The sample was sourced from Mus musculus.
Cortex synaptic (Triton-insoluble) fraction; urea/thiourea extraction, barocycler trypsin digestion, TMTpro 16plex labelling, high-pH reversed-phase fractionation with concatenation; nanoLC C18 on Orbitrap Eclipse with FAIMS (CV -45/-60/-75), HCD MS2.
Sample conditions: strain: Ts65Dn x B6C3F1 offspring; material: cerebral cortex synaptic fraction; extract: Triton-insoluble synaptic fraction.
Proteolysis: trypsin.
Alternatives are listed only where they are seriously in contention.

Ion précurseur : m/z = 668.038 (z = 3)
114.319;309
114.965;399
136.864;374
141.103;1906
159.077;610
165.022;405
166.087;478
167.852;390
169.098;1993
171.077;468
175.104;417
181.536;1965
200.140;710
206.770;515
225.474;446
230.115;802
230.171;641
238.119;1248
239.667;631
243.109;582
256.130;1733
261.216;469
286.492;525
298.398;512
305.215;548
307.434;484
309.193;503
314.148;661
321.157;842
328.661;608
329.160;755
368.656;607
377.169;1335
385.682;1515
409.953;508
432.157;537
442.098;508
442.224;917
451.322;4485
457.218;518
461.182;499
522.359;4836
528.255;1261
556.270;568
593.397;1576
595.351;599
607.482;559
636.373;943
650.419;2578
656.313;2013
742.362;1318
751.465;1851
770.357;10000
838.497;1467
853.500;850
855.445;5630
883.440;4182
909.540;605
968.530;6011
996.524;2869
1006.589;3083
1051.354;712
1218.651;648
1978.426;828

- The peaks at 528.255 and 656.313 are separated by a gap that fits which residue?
  A residue mass of 128.059, that of glutamine (Q), matches the observed gap of 128.058.

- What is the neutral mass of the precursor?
  The value is 2001.092 Da, the product of (m/z − 1.00728) and 3.

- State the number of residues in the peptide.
  The peptide has 18 residues.

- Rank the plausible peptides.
  DGRGAAQNIIPASTGAAK[TMTpro]
P(correct): 99%

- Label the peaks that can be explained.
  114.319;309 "n/a"
114.965;399 "n/a"
136.864;374 "n/a"
141.103;1906 "PA-CO internal"
159.077;610 "AS internal"
165.022;405 "n/a"
166.087;478 "n/a"
167.852;390 "n/a"
169.098;1993 "PA internal"
171.077;468 "n/a"
175.104;417 "n/a"
181.536;1965 "n/a"
200.140;710 "n/a"
206.770;515 "n/a"
225.474;446 "n/a"
230.115;802 "TGA internal"
230.171;641 "n/a"
238.119;1248 "PAS-H2O internal"
239.667;631 "n/a"
243.109;582 "QN internal"
256.130;1733 "PAS internal"
261.216;469 "n/a"
286.492;525 "n/a"
298.398;512 "n/a"
305.215;548 "tag ion"
307.434;484 "n/a"
309.193;503 "n/a"
314.148;661 "AQN internal"
321.157;842 "n/a"
328.661;608 "b7++"
329.160;755 "b3"
368.656;607 "n/a"
377.169;1335 "b8-NH3++"
385.682;1515 "b8++"
409.953;508 "n/a"
432.157;537 "n/a"
442.098;508 "n/a"
442.224;917 "b9++"
451.322;4485 "y1"
457.218;518 "b5"
461.182;499 "n/a"
522.359;4836 "y2"
528.255;1261 "b6"
556.270;568 "n/a"
593.397;1576 "y3"
595.351;599 "n/a"
607.482;559 "n/a"
636.373;943 "n/a"
650.419;2578 "y4"
656.313;2013 "b7"
742.362;1318 "a8"
751.465;1851 "y5"
770.357;10000 "b8"
838.497;1467 "y6"
853.500;850 "n/a"
855.445;5630 "a9"
883.440;4182 "b9"
909.540;605 "y7"
968.530;6011 "a10"
996.524;2869 "b10"
1006.589;3083 "y8"
1051.354;712 "n/a"
1218.651;648 "n/a"
1978.426;828 "n/a"

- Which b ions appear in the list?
  b3, b5, b6, b7, b8, b9 and b10.

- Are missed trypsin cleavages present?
  Cleavage was missed after R3, for a total of 1.

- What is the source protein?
  Glyceraldehyde-3-phosphate dehydrogenase (Gapdh, P16858), residues 196 to 213; it is shared, with other genes numbering 4.

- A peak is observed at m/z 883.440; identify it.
  Assignment for m/z 883.440: b9, i.e. the first 9 residues (DGRGAAQNI), charge 1+.